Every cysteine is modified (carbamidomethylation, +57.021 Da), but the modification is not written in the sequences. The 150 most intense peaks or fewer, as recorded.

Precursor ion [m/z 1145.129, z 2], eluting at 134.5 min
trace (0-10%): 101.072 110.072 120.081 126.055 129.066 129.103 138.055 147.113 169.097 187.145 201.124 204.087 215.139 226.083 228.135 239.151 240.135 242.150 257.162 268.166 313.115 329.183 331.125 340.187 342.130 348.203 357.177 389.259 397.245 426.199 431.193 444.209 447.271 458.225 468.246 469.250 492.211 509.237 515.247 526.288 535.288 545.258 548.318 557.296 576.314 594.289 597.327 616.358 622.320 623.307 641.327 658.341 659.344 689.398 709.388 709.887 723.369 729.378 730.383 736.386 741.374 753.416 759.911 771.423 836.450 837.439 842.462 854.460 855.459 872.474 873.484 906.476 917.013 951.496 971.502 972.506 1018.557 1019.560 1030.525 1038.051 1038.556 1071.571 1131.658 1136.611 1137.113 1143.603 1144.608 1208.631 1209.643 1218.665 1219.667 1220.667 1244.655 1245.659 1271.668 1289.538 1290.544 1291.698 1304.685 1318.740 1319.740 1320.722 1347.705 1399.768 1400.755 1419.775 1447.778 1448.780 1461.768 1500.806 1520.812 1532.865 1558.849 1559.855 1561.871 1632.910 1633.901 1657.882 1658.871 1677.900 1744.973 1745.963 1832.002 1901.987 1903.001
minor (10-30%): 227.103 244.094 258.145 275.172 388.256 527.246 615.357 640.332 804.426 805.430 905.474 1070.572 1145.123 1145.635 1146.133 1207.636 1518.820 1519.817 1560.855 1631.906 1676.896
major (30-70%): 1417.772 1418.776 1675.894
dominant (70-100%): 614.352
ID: TINQ(deam)SLLTPLHVEIDPEIQK (prob. 95%)
Molecular formula: C102H169N25O34
Calculated mass: 2288.2264 Da
Share of listed intensity explained: 79%
Bonds covered: 17 of 19
Protein: Keratin, type II cytoskeletal 4 (KRT4, P19013)
Precursor neutral mass: 2288.243 Da
Order not fixed by the main ion series: T1-I2, P16-E17
Explained peaks: 147.113 -> y1, 275.172 -> y2, 388.256 -> y3, 614.352 -> y5, 729.378 -> y6, 842.462 -> y7, 971.502 -> y8, 1070.572 -> y9, 1207.636 -> y10, 1320.722 -> y11, 1417.772 -> y12, 709.388 -> y12++, 1518.820 -> y13, 759.911 -> y13++, 1631.906 -> y14, 1744.973 -> y15, 1038.051 -> y18++, 215.139 -> b2, 329.183 -> b3, 458.225 -> b4, 545.258 -> b5, 658.341 -> b6, 771.423 -> b7, 872.474 -> b8, 1219.667 -> b11, 1318.740 -> b12, 1447.778 -> b13, 1560.855 -> b14, 1675.894 -> b15, 1901.987 -> b17, 951.496 -> b17++, 129.103 -> y1-H2O, 257.162 -> y2-H2O, 258.145 -> y2-NH3, 597.327 -> y5-NH3, 1399.768 -> y12-H2O, 1400.755 -> y12-NH3, 1500.806 -> y13-H2O, 527.246 -> b5-H2O, 640.332 -> b6-H2O, 753.416 -> b7-H2O, 854.460 -> b8-H2O, 1657.882 -> b15-H2O, 187.145 -> a2, 1532.865 -> a14, 1136.611 -> prec-NH3++, 1145.123 -> prec++, 201.124 -> internal SL, 227.103 -> internal PE, 228.135 -> internal IN, 242.150 -> internal IQ, 244.094 -> internal NQ(deam), 313.115 -> internal NQ(deam)S-H2O, 331.125 -> internal NQ(deam)S, 340.187 -> internal PEI, 342.130 -> internal DPE, 348.203 -> internal PLH, 357.177 -> internal INQ(deam), 444.209 -> internal INQ(deam)S, 447.271 -> internal PLHV, 468.246 -> internal PEIQ, 576.314 -> internal PLHVE, 689.398 -> internal PLHVEI, 101.072 -> imm Q, 110.072 -> imm H, 389.259 -> y3 iso1, 469.250 -> internal PEIQ iso1, 615.357 -> y5 iso1, 616.358 -> y5 iso2, 659.344 -> b6 iso1, 709.887 -> y12++ iso1, 730.383 -> y6 iso1, 855.459 -> b8-H2O iso1, 873.484 -> b8 iso1, 972.506 -> y8 iso1, 1038.556 -> y18++ iso1, 1071.571 -> y9 iso1, 1137.113 -> prec-NH3++ iso1, 1145.635 -> prec++ iso1, 1146.133 -> prec++ iso2, 1208.631 -> y10 iso1, 1209.643 -> y10 iso2, 1220.667 -> b11 iso1, 1319.740 -> b12 iso1, 1418.776 -> y12 iso1, 1419.775 -> y12 iso2, 1448.780 -> b13 iso1, 1519.817 -> y13 iso1, 1520.812 -> y13 iso2, 1561.871 -> b14 iso1, 1632.910 -> y14 iso1, 1633.901 -> y14 iso2, 1676.896 -> b15 iso1, 1677.900 -> b15 iso2, 1745.963 -> y15 iso1, 1903.001 -> b17 iso1

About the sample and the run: Organism(s): Homo sapiens. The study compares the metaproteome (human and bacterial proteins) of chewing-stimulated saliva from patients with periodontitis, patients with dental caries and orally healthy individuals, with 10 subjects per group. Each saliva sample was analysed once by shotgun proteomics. Recorded for this sample: material: stimulated saliva; extract: LysC and trypsin digest; method: nano-LC C18 reversed phase, Q Exactive HF, top12 DDA HCD. Dissociation method: HCD.